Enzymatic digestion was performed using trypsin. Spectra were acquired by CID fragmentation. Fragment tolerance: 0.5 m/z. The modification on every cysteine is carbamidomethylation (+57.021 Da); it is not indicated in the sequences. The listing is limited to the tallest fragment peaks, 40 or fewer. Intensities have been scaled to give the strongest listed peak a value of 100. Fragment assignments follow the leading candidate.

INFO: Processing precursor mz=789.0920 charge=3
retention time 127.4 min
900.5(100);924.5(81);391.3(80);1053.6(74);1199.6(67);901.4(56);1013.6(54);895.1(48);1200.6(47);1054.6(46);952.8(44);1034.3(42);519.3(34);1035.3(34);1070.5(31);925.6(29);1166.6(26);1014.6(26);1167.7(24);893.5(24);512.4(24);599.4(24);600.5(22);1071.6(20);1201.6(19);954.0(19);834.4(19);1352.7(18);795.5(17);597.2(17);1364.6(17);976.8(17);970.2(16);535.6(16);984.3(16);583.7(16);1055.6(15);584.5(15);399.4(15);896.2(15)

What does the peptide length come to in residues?
A total of 19 residues.

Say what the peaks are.
391.3 is y3, 519.3 is y4, 795.5 is y6, 924.5 is y7, 1053.6 is y8, 1166.6 is y9, 1352.7 is y11, 984.3 is y16 2+, 399.4 is b3, 512.4 is b4, 599.4 is b5, 900.5 is b7, 1013.6 is b8, 1070.5 is b9, 1199.6 is b10, 583.7 is y9 2+ or y14-H2O 3+, 901.4 is b7 isotope, 925.6 is y7 isotope, 1014.6 is b8 isotope, 1054.6 is y8 isotope, 1071.6 is b9 isotope, 1167.7 is y9 isotope, 1200.6 is b10 isotope

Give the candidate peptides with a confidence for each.
RIELSWDLGELEEIYKPFK (0.99)

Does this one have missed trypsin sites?
1 found, after R1.